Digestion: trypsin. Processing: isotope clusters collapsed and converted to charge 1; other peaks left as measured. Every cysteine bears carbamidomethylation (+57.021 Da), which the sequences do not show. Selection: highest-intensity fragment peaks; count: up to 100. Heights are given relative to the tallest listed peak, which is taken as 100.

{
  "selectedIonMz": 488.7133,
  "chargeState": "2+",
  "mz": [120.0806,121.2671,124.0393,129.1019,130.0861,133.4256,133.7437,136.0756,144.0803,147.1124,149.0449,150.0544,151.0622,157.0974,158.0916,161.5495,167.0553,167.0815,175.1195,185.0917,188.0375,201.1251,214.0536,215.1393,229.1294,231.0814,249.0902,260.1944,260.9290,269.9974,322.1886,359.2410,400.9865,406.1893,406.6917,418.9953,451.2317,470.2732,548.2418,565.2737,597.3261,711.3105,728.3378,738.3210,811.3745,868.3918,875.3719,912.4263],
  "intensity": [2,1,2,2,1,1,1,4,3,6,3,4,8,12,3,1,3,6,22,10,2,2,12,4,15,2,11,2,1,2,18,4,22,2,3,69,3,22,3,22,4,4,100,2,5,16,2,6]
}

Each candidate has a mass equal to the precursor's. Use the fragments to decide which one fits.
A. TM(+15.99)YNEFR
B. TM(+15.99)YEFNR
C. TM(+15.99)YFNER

A: TM(+15.99)YNEFR. Matched ions (b and y): 7 for A, 5 for B and 5 for C.

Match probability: 0.99
Fragment assignments:
imm. F: 120.0806
imm. Y: 136.0756
y1-NH3: 158.0916
y1: 175.1195
b2-CH4SO: 185.0917
b2-H2O: 231.0814
b2: 249.0902
y2: 322.1886
y3: 451.2317
y4-NH3: 548.2418
y4: 565.2737
y5-NH3: 711.3105
y5: 728.3378
y6-CH4SO: 811.3745
y6: 875.3719